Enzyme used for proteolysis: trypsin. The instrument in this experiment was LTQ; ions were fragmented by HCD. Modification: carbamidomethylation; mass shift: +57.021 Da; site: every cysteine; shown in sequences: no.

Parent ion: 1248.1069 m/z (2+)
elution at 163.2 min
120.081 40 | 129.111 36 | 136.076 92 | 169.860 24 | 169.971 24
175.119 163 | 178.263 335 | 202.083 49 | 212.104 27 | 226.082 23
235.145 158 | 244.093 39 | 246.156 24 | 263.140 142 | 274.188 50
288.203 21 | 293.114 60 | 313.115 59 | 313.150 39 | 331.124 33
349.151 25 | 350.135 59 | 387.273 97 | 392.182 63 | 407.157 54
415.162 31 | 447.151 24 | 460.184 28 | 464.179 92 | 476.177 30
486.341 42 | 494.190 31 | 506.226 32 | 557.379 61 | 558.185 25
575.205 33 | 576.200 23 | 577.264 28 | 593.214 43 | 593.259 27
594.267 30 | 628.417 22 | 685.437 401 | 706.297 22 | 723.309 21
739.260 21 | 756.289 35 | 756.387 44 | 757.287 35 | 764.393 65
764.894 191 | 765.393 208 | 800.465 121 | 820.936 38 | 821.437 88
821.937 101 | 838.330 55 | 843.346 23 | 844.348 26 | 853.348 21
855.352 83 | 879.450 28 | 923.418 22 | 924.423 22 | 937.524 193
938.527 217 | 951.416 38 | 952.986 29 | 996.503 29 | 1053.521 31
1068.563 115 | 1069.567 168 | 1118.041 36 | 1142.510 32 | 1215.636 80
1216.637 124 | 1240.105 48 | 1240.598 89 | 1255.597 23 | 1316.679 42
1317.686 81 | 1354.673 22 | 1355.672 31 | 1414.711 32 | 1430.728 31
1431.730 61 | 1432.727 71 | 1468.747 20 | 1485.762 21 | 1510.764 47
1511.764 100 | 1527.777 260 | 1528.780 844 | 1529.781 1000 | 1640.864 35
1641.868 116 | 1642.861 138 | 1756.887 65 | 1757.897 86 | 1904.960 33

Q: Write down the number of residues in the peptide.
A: A total of 22 residues.

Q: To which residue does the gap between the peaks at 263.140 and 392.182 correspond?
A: The peaks are 129.042 apart, matching glutamate (E) with residue mass 129.043.

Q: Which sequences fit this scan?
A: VYENSFDLPNTFMHDGAAVLVR - confident

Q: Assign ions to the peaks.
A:
mz,ion
120.081,F immonium
136.076,Y immonium
175.119,y1
235.145,a2
244.093,int. DGA
263.140,b2
274.188,y2
313.115,int. ENS-H2O
313.150,int. PNT
331.124,int. ENS
349.151,int. NSF
350.135,int. SFD
387.273,y3
392.182,b3
407.157,int. YEN
464.179,int. NSFD
486.341,y4
494.190,int. YENS
506.226,b4
557.379,y5
593.259,b5
628.417,y6
685.437,y7
764.393,y14^2
800.465,y8
820.936,y15^2
838.330,b7-NH3
855.352,b7
937.524,y9
938.527,y9 iso1
951.416,b8-NH3
1068.563,y10
1215.636,y11
1316.679,y12
1430.728,y13
1510.764,y14-NH3
1527.777,y14
1640.864,y15

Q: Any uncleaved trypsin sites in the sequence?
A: No site was missed.

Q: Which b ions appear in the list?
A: b2, b3, b4, b5 and b7.

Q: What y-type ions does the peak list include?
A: y1, y2, y3, y4, y5, y6, y7, y8, y9, y10, y11, y12, y13, y14 and y15.